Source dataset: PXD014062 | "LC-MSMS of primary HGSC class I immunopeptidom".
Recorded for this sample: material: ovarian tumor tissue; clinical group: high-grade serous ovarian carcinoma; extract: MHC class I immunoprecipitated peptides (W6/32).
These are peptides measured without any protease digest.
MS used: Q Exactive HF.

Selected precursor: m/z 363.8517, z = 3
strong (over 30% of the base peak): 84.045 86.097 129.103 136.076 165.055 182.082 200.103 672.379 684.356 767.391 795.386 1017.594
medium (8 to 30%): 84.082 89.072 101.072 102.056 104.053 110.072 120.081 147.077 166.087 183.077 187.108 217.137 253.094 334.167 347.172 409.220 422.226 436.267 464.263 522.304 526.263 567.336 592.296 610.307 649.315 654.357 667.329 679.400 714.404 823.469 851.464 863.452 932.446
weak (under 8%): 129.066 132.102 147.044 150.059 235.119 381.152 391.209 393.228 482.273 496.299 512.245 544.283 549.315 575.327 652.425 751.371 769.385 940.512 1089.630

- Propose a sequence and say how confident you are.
  * RQHSTGQLY - 0.99

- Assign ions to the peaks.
  182.082 -> y(1), 422.226 -> b(3), 610.307 -> b(5), 667.329 -> b(6), 334.167 -> b(6)++, 795.386 -> b(7), 592.296 -> b(5)-H2O, 649.315 -> b(6)-H2O, 767.391 -> a(7), 84.045 -> imm(Q-NH3), 86.097 -> imm(L/I), 101.072 -> imm(Q), 110.072 -> imm(H), 136.076 -> imm(Y)

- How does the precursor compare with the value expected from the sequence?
  Theory gives m/z 363.8527; the error is then -2.8 ppm.

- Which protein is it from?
  Docking protein 5 (DOK5, Q9P104), residues 274 to 282.